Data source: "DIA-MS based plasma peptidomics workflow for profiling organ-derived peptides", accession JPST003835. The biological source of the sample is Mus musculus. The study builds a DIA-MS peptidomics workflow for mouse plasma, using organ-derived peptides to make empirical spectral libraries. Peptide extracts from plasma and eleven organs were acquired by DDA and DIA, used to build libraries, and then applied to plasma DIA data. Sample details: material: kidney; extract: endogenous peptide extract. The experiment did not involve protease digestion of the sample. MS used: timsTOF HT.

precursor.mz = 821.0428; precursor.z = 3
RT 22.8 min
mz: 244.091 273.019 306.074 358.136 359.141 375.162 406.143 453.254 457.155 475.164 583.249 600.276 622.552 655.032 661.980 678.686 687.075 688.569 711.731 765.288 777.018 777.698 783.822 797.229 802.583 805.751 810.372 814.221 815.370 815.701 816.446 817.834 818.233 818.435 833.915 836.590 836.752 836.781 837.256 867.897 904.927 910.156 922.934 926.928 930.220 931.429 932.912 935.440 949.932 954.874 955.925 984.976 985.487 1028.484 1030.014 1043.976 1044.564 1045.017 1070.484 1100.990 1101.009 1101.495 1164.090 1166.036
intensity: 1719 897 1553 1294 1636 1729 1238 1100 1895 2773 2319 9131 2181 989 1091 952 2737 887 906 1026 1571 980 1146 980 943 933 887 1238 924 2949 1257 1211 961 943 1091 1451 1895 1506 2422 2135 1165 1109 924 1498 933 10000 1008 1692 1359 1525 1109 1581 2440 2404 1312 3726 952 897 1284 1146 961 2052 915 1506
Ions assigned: 375.162: y3+; 600.276: y5+; 935.440: y16++; 984.976: y17++; 1028.484: y18++; 406.143: b3+; 931.429: b16++; 1043.976: b18++; 1101.009: b19++; 244.091: y2-NH3+; 358.136: y3-NH3+; 583.249: y5-NH3+; 926.928: y16-NH3++; 1070.484: y19-NH3++; 475.164: b4-H2O+; 815.370: precursor-NH3+++; 985.487: y17++ isotope
Rank 1: [Acetyl]-MMTSVGTNRARGNWEQPQNQN
How sure: 90%
Lower-ranked matches: none
Precursor error: +1.7 ppm | Explained intensity: 43% | Cleavages seen: 6 of 20 | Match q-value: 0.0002 | Residues the ladder does not order: M1-T3, G6-Q16, P17-Q18, Q20-N21